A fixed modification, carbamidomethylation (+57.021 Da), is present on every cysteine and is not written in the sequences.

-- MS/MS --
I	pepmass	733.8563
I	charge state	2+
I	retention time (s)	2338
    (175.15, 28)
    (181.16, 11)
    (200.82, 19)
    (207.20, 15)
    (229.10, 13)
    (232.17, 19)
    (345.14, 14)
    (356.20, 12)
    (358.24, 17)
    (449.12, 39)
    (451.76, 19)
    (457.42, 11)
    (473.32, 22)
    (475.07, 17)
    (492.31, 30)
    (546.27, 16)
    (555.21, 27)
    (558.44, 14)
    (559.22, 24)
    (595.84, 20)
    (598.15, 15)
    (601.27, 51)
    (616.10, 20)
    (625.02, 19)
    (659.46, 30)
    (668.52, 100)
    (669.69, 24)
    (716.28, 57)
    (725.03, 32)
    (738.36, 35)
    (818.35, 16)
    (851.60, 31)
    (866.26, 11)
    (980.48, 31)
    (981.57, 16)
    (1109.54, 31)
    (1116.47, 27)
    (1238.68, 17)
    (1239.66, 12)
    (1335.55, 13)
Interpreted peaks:
175.15 → y1
232.17 → y2
345.14 → y3
473.32 → y4
601.27 → y5
738.36 → y6
851.60 → y7
980.48 → y8
1109.54 → y9
555.21 → y9++
1238.68 → y10
1335.55 → y11
668.52 → y11++
229.10 → b2
358.24 → b3
616.10 → b5
866.26 → b7
546.27 → y9-H2O++
659.46 → y11-H2O++
598.15 → b5-H2O
725.03 → parent-H2O++
981.57 → y8 M+1
1239.66 → y10 M+1
Candidate peptides: {"MPEEELHQQIGR": 0.99}
Modified residues: none
Precursor error: -0.2 ppm
Intensity explained: 62%
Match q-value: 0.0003
Source protein: NPC intracellular cholesterol transporter 1 isoform X1 (npc1, A0A2R8Q2J0)
Protein positions: 717-728
Organism: Danio rerio
Observed mass: 1465.698 Da

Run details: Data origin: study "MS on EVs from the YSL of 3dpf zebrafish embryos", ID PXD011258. Source species: Danio rerio. Conditions of this sample: material: extracellular vesicles. Protease used: trypsin. MS/MS on LTQ Orbitrap, fragmentation by HCD. Expect fragment mass errors of up to 0.5 m/z.